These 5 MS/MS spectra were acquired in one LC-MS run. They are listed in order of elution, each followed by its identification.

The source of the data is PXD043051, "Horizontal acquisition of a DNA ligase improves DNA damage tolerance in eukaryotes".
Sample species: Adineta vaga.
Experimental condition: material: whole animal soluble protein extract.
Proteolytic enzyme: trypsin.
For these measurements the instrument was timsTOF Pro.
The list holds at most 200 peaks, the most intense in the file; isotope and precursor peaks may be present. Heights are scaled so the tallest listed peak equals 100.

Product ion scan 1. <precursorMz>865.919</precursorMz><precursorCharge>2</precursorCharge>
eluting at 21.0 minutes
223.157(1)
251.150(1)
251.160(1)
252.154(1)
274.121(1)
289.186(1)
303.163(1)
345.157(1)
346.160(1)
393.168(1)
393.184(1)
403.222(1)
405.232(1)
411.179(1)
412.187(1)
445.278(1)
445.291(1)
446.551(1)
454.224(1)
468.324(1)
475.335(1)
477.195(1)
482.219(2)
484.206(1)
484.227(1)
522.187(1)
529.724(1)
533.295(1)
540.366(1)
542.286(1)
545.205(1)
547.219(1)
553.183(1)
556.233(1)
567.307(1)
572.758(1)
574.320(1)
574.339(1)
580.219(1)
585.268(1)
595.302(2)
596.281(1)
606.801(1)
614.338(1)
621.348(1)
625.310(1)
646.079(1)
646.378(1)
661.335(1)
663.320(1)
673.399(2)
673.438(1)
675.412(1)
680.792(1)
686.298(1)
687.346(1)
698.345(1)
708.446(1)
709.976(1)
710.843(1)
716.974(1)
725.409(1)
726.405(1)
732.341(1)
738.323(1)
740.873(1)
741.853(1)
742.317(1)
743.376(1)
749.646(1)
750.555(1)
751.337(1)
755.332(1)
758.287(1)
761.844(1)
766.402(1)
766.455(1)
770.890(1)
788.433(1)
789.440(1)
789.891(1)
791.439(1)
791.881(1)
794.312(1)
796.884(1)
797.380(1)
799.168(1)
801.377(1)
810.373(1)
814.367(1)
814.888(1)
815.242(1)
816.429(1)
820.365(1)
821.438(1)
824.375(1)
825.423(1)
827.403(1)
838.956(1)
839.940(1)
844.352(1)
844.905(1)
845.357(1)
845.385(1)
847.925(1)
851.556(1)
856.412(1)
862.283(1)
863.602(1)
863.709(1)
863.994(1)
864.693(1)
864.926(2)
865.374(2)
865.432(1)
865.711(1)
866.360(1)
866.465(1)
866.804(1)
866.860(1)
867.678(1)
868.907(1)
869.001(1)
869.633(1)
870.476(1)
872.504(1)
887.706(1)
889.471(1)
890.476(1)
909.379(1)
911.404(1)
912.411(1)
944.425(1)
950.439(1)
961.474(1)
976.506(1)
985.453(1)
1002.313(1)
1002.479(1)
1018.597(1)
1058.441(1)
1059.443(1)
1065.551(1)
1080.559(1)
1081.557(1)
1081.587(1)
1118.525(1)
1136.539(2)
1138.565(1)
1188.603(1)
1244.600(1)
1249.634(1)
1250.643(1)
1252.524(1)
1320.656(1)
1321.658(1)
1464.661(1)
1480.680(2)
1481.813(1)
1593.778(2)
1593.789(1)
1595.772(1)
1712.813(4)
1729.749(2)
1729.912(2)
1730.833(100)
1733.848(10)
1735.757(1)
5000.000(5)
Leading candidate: HIC(+57.02)AIC(+57.02)STDVEAAKR [0.90]
Residues the ladder does not order: V10-E11, A12-R15
Interpreted peaks: 1730.833 is prec; 595.302 is b5; 1136.539 is y10; 1480.680 is y13; 1593.778 is y14; 482.219 is b4; 673.399 is y6; 976.506 is y9; 223.157 is a2; 755.332 is b6; 1249.634 is y11; 411.179 is b3; 567.307 is a5; 1058.441 is b9; 1320.656 is y12; 251.150 is b2; 529.724 is b9++; 454.224 is a4; 1059.443 is b9 13C; 625.310 is y11++; 1118.525 is y10-H2O; 393.168 is b3-H2O; 732.341 is y13-NH3++; 445.291 is y4; 1250.643 is y11 13C; 788.433 is y7; 1321.658 is y12 13C; 889.471 is y8

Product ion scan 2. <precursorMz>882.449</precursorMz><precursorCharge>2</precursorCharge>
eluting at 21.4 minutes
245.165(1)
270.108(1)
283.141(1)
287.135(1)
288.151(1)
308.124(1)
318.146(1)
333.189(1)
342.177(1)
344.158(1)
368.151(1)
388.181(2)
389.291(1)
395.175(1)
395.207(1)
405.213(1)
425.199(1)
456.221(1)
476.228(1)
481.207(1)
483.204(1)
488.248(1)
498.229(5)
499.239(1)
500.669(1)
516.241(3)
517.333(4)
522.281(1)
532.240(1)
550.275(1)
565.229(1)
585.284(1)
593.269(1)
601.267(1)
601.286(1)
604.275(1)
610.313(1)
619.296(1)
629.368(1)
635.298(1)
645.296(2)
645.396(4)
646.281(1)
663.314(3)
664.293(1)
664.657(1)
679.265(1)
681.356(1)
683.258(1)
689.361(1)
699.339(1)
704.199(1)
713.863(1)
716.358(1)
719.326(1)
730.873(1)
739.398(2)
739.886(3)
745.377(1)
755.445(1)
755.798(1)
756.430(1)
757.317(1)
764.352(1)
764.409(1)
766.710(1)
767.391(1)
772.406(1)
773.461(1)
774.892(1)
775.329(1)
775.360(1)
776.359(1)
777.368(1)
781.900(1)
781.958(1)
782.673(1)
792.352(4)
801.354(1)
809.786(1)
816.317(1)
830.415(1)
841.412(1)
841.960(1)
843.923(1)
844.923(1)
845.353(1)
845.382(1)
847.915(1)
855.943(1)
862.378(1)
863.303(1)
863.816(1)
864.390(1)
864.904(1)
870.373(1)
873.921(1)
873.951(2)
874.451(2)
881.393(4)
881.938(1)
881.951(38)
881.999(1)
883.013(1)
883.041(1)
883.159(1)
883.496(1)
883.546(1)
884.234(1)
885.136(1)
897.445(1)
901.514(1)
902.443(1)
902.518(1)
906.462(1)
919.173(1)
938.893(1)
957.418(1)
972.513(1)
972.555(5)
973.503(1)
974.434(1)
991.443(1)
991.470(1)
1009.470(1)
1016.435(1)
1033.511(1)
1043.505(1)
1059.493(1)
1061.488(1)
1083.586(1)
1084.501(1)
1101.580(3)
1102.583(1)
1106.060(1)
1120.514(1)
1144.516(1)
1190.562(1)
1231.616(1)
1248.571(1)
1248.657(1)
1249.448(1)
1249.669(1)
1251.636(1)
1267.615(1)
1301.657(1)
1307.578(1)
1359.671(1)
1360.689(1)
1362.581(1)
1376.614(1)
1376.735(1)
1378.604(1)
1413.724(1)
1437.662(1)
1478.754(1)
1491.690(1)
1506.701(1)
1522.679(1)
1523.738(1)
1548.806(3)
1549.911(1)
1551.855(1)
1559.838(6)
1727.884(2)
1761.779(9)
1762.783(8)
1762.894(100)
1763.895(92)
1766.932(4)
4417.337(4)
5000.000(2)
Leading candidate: AQTSQFEAQQQELKK [0.85]
Residues the ladder does not order: A1-S4, L13-K15
Interpreted peaks: 1763.895 is prec; 972.555 is y8; 498.229 is b5-H2O; 792.352 is b7; 645.396 is y5; 517.333 is y4; 516.241 is b5; 663.314 is b6; 1101.580 is y9; 873.951 is prec-NH3++; 645.296 is b6-H2O; 388.181 is b4; 874.451 is prec-NH3++ 13C; 756.430 is y6-NH3; 1102.583 is y9 13C; 1376.614 is b12; 991.443 is b9; 488.248 is a5; 773.461 is y6; 755.445 is y6-H2O; 1231.616 is y10-NH3; 283.141 is b3-H2O; 1376.735 is y11; 764.352 is a7; 646.281 is b6-NH3; 974.434 is b9-NH3; 845.382 is b8-H2O; 775.329 is b7-NH3; 1359.671 is y11-NH3; 901.514 is y7; 1083.586 is y9-H2O; 1248.657 is y10

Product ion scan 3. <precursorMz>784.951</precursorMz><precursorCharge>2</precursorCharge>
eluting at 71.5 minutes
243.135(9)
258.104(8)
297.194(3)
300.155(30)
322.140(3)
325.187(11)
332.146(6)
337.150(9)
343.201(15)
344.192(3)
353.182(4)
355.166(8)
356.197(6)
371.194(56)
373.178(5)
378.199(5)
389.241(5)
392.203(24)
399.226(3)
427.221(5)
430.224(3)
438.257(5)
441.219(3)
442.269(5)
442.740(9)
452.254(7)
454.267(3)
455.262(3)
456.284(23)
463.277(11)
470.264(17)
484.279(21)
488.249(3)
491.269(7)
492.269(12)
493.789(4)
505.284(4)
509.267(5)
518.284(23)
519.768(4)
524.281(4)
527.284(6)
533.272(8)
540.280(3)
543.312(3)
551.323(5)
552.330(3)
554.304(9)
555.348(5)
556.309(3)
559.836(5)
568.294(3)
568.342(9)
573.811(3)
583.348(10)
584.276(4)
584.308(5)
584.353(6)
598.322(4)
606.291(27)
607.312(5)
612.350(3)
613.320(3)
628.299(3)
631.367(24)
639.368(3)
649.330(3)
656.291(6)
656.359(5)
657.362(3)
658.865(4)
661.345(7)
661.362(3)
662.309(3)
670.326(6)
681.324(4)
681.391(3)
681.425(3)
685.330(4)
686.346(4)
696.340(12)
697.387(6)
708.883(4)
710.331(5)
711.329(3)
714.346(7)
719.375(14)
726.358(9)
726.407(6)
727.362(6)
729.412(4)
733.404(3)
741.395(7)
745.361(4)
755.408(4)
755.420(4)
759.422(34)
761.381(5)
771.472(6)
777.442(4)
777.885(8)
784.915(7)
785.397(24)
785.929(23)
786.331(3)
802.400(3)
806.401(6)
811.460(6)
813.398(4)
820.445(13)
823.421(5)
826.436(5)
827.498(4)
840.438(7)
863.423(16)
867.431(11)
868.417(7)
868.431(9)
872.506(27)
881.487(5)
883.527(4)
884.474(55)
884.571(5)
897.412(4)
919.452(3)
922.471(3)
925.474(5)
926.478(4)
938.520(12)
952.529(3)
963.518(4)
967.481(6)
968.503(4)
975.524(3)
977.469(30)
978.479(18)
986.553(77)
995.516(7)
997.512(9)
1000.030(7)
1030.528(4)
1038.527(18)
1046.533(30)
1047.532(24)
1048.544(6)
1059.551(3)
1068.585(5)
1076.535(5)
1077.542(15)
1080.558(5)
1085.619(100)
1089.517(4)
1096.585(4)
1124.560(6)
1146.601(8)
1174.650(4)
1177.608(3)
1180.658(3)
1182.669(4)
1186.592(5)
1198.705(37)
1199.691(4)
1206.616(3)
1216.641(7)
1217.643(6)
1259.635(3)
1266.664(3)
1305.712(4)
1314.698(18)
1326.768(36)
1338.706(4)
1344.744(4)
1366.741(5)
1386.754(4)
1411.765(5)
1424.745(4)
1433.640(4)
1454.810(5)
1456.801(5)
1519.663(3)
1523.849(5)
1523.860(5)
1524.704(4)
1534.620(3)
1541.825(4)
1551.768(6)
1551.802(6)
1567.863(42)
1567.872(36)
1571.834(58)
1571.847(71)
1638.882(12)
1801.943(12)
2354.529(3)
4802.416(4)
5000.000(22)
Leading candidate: IEGAIVNLQIEELK [0.99]
Residues the ladder does not order: I1-E2, E12-K14
Interpreted peaks: 1085.619 is y9; 986.553 is y8; 371.194 is b4; 1198.705 is y10; 1326.768 is y12; 759.422 is y6; 300.155 is b3; 872.506 is y7; 631.367 is y5; 456.284 is a5; 518.284 is y4; 484.279 is b5; 343.201 is a4; 938.520 is b9; 583.348 is b6; 243.135 is b2; 697.387 is b7; 584.353 is b6 13C; 555.348 is a6; 389.241 is y3; 1068.585 is y9-NH3; 353.182 is b4-H2O; 543.312 is y9++; 1180.658 is b11; 455.262 is internal VNLQ
Likely also present: MLFVVNGSLPMSSGK, 2+, precursor 783.91. Ions: 378.199 is y4; 392.203 is b3; 491.269 is b4; 606.291 is y6; 719.375 is y7; 977.469 is y10; 1076.535 is y11

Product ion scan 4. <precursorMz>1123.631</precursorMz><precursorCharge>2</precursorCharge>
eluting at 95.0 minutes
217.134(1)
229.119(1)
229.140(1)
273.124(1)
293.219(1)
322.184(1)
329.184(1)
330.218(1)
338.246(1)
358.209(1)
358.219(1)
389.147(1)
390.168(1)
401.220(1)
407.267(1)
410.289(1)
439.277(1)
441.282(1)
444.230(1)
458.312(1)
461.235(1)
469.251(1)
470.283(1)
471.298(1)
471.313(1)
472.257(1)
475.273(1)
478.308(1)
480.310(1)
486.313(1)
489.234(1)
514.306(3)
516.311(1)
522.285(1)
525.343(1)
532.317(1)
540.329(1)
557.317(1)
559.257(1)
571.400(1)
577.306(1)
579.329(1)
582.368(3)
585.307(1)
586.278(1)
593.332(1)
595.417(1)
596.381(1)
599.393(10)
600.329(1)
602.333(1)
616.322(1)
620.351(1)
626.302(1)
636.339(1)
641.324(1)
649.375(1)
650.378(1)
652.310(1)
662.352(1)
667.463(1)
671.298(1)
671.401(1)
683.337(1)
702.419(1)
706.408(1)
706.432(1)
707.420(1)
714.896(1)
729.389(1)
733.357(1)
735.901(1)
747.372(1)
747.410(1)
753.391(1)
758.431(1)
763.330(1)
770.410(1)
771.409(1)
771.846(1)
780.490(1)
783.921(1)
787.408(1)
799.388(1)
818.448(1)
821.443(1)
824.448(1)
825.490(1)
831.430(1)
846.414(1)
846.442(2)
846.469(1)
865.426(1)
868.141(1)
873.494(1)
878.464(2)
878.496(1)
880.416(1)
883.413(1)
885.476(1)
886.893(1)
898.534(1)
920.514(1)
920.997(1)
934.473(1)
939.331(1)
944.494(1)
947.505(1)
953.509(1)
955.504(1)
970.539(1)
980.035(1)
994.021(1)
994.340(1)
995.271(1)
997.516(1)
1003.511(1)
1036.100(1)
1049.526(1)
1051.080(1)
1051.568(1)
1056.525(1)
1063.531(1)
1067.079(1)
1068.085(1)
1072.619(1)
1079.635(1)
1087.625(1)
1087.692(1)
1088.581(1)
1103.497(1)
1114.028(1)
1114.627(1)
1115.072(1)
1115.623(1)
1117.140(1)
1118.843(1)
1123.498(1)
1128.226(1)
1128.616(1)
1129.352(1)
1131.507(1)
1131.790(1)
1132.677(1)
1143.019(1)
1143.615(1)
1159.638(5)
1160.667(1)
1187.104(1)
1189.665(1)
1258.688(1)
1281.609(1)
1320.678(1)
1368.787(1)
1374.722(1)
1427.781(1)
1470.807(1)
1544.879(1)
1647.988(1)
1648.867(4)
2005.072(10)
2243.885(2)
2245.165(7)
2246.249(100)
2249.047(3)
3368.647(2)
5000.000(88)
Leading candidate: LKPFIPEYVPAIGDIDAFLK [0.90]
Residues the ladder does not order: P3-F4, P6-E7, Y8-V9, P10-I12, D14-I15, F18-K20
Interpreted peaks: 2246.249 is prec; 2005.072 is y18; 599.393 is b5; 1159.638 is y11; 582.368 is b5-NH3; 878.464 is y8; 571.400 is a5; 478.308 is y4; 1087.625 is b9; 486.313 is b4; 593.332 is y5; 825.490 is b7; 821.443 is y7; 1114.627 is prec-H2O++; 407.267 is y3; 458.312 is a4; 1067.079 is y19++; 1368.787 is b12; 970.539 is b8-H2O

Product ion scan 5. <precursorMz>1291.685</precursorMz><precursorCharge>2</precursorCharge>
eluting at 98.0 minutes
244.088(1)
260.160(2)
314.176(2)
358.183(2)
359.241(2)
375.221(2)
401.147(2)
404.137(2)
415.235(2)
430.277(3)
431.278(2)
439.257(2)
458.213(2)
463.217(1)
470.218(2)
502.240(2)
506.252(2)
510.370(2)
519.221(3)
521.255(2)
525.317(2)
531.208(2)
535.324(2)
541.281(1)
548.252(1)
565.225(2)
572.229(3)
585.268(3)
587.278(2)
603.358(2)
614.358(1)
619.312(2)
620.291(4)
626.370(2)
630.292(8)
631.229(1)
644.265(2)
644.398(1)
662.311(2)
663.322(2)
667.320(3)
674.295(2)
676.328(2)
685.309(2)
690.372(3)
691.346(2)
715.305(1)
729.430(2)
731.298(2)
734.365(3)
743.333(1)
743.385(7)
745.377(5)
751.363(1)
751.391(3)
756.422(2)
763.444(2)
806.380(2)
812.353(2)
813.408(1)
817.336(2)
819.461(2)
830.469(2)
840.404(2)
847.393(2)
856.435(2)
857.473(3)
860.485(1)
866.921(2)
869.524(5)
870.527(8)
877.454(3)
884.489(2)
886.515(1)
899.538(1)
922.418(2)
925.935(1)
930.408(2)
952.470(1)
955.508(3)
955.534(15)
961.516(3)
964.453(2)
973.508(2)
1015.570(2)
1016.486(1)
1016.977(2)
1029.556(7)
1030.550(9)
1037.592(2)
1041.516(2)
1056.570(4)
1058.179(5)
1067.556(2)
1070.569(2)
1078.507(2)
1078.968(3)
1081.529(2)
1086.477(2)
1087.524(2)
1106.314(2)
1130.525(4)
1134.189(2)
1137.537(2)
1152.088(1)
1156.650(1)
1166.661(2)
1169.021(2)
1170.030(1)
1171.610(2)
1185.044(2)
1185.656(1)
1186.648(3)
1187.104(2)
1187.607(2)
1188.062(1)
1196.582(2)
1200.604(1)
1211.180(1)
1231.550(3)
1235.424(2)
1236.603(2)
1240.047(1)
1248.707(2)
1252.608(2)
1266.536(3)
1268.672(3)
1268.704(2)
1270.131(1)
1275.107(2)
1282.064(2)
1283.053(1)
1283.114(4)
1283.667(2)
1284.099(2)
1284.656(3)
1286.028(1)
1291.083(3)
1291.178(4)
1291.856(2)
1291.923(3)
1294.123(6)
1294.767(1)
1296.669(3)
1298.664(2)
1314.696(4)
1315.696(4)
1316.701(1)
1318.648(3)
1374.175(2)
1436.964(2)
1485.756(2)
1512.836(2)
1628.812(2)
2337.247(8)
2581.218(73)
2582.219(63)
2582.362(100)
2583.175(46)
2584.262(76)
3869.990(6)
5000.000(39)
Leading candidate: LC(+57.02)DGAIILVDVVEGVC(+57.02)PQTLAALR [0.90]
Residues the ladder does not order: L1-I6, L8-V9, G14-V15, P17-L20, A22-R24
Interpreted peaks: 955.534 is b9; 1030.550 is y9 13C; 630.292 is b6; 1029.556 is y9; 743.385 is b7; 869.524 is y8; 1314.696 is y12; 1315.696 is y12 13C; 430.277 is y4; 1296.669 is y12-H2O; 1070.569 is b10; 431.278 is y4 13C; 1268.704 is b12; 359.241 is y3; 1512.836 is y14; 1316.701 is y12 13C2; 1185.656 is y11